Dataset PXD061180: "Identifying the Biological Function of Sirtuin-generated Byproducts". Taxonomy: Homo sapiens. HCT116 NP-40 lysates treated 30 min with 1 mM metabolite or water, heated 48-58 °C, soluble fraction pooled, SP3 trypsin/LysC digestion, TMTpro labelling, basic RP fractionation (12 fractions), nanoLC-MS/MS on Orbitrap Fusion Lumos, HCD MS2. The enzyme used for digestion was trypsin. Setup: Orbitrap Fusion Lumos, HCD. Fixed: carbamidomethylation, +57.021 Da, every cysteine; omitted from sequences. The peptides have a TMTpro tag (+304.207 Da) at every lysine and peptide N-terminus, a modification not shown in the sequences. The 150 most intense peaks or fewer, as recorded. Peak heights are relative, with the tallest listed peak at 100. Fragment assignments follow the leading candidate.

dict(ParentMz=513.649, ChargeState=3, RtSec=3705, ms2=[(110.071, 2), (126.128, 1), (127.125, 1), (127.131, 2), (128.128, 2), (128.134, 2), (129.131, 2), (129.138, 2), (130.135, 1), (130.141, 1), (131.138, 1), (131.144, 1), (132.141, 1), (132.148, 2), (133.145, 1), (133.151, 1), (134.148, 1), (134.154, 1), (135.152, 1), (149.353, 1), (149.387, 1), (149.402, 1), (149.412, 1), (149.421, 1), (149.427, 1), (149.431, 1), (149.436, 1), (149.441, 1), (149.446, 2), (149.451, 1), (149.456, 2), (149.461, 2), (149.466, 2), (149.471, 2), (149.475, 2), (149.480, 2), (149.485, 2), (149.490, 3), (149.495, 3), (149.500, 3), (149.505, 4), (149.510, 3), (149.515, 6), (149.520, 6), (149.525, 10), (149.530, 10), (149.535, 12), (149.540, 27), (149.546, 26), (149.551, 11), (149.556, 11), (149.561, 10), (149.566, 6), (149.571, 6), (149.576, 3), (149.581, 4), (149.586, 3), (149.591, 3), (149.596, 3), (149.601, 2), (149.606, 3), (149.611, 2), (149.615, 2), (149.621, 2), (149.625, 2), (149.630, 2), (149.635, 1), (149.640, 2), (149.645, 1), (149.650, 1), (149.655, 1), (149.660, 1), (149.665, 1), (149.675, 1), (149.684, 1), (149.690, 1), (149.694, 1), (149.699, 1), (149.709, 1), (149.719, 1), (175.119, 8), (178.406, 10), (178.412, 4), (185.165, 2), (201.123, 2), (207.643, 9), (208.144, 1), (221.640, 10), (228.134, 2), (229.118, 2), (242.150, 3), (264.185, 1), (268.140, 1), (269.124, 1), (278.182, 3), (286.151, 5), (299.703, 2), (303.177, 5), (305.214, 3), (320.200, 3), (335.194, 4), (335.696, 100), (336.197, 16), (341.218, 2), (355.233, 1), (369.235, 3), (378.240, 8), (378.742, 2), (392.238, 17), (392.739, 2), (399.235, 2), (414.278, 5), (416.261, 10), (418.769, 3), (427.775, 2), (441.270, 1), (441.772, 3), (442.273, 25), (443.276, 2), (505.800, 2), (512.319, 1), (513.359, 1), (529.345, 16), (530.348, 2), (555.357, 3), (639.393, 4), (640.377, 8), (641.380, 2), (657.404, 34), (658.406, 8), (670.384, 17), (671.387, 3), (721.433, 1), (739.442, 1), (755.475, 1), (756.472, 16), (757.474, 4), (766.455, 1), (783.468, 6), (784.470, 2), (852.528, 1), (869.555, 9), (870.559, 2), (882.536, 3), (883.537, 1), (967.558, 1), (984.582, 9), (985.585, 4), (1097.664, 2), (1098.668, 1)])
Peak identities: y1 = 175.119, y2 = 303.177, y3 = 416.261, y4 = 529.345, y5 = 657.404, y6 = 756.472, y7 = 869.555, y8 = 984.582, y9 = 1097.664, b1 = 442.273, b1^2 = 221.640, b2 = 555.357, b2^2 = 278.182, b3 = 670.384, b3^2 = 335.696, b4 = 783.468, b4^2 = 392.238, b5 = 882.536, b5^2 = 441.772, b6^2 = 505.800, y2-NH3 = 286.151, y3-NH3 = 399.235, y5-NH3 = 640.377, y6-NH3 = 739.442, y7-NH3 = 852.528, y8-NH3 = 967.558, a1 = 414.278, a4 = 755.475, internal LD-CO = 201.123, internal VQ = 228.134, internal LD = 229.118, internal QL = 242.150, internal LVQ = 341.218, internal QLI = 355.233, internal LDLV = 441.270, imm H = 110.071, whole tag = 305.214, reporter ion = 126.128, reporter ion = 127.125, reporter ion = 127.131, reporter ion = 128.128, reporter ion = 128.134, reporter ion = 129.131, reporter ion = 129.138, reporter ion = 130.135, reporter ion = 130.141, reporter ion = 131.138, reporter ion = 131.144, reporter ion = 132.141, reporter ion = 132.148, reporter ion = 133.145, reporter ion = 133.151, reporter ion = 134.148, reporter ion = 134.154, reporter ion = 135.152, b3^2 iso1 = 336.197, b4^2 iso1 = 392.739, b1 iso1 = 443.276, y4 iso1 = 530.348, y5-NH3 iso1 = 641.380, y5 iso1 = 658.406, b3 iso1 = 671.387, y6 iso1 = 757.474, b4 iso1 = 784.470, y7 iso1 = 870.559, b5 iso1 = 883.537, y8 iso1 = 985.585, y9 iso1 = 1098.668
Proposed sequence: HLDLVQLIQR [99%]
Formula: C63[13C]7H120N18[15N]2O18
Calculated mass: 1537.9265 Da
Matched intensity: 59%
Bonds covered: 9 of 9
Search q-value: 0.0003
From protein: Small ribosomal subunit protein mS27 (MRPS27, Q92552)
Residues: 383-392
Protein's organism: Homo sapiens
Neutral mass: 1537.925 Da
Specificity: one end was not made by the enzyme